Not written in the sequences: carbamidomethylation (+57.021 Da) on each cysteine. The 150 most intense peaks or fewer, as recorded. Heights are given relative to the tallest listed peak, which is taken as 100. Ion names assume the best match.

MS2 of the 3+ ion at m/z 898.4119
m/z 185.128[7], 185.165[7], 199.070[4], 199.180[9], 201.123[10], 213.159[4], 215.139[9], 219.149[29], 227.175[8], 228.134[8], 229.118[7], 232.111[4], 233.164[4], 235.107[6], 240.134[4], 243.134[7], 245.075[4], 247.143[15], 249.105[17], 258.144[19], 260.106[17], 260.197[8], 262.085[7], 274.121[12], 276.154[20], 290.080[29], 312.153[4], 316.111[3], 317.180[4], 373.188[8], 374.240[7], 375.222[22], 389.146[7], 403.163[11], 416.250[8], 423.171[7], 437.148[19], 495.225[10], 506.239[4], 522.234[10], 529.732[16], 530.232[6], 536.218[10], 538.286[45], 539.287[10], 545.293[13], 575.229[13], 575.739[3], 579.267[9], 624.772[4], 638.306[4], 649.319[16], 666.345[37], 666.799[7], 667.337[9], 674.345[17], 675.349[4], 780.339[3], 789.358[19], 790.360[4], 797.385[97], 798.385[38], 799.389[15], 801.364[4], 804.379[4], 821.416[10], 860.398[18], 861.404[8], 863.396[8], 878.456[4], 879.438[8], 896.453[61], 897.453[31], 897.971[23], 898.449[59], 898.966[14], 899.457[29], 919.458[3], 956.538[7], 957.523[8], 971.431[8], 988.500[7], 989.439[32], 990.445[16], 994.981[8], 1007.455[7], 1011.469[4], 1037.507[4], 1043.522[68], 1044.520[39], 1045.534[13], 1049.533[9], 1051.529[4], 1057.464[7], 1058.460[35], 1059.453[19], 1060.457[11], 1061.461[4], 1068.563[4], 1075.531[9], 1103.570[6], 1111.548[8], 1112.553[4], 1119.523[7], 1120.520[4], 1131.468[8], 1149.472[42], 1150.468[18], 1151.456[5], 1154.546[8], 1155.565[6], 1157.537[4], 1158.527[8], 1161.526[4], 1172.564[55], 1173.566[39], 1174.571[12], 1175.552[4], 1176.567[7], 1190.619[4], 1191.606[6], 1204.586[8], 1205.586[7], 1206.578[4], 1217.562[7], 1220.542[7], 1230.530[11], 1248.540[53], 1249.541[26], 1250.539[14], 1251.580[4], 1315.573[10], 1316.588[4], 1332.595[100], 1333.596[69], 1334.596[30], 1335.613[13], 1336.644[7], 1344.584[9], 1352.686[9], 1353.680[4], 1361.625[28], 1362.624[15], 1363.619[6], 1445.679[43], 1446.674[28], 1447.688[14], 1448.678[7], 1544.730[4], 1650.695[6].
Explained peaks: [(276.154, "y2+"), (375.222, "y3+"), (538.286, "y4+"), (666.345, "y5+"), (797.385, "y6+"), (896.453, "y7+"), (1043.522, "y8+"), (1172.564, "y9+"), (1332.595, "y10+"), (666.799, "y10++"), (1445.679, "y11+"), (317.180, "b3+"), (416.250, "b4+"), (545.293, "b5+"), (789.358, "b7+"), (860.398, "b8+"), (989.439, "b9+"), (495.225, "b9++"), (1149.472, "b10+"), (1248.540, "b11+"), (624.772, "b11++"), (1361.625, "b12+"), (1650.695, "b14+"), (258.144, "y2-H2O+"), (649.319, "y5-NH3+"), (1154.546, "y9-H2O+"), (1315.573, "y10-NH3+"), (971.431, "b9-H2O+"), (1131.468, "b10-H2O+"), (1230.530, "b11-H2O+"), (1220.542, "a11+"), (185.165, "int(VI-CO)"), (201.123, "int(VE-CO)"), (213.159, "int(VI)"), (219.149, "int(FV-CO)"), (229.118, "int(VE)"), (232.111, "int(CV-CO)"), (245.075, "int(ED)"), (247.143, "int(FV)"), (260.106, "int(CV)"), (262.085, "int(EC-CO)"), (274.121, "int(IC)"), (290.080, "int(EC)"), (316.111, "int(EDA)"), (373.188, "int(CVI)"), (389.146, "int(ECV)"), (403.163, "int(ICE)"), (423.171, "int(MQY)"), (437.148, "int(CEF)"), (506.239, "int(FVMQ)"), (522.234, "int(VMQY)"), (536.218, "int(CEFV)"), (539.287, "y4+ isotope"), (790.360, "b7+ isotope"), (798.385, "y6+ isotope"), (799.389, "y6+ 2nd isotope"), (861.404, "b8+ isotope"), (897.453, "y7+ isotope"), (990.445, "b9+ isotope"), (1044.520, "y8+ isotope"), (1150.468, "b10+ isotope"), (1173.566, "y9+ isotope"), (1174.571, "y9+ 2nd isotope"), (1249.541, "b11+ isotope"), (1250.539, "b11+ 2nd isotope"), (1333.596, "y10+ isotope"), (1334.596, "y10+ 2nd isotope"), (1362.624, "b12+ isotope"), (1363.619, "b12+ 2nd isotope"), (1446.674, "y11+ isotope"), (1447.688, "y11+ 2nd isotope")]
Best hit: STKVEEDAECVICEFVMQYVEK - 0.99
Modified residues: only the fixed ones
Formula: C115H181N27O41S3
Monoisotopic mass: 2692.2070 Da
Bonds covered: 17 of 21
Protein's organism: Nasonia vitripennis
Observed mass: 2692.214 Da

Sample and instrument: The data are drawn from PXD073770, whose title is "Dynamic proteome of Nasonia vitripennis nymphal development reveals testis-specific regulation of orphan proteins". organism=Nasonia vitripennis. The digest was prepared with trypsin. What were the spectra measured on? Q Exactive HF.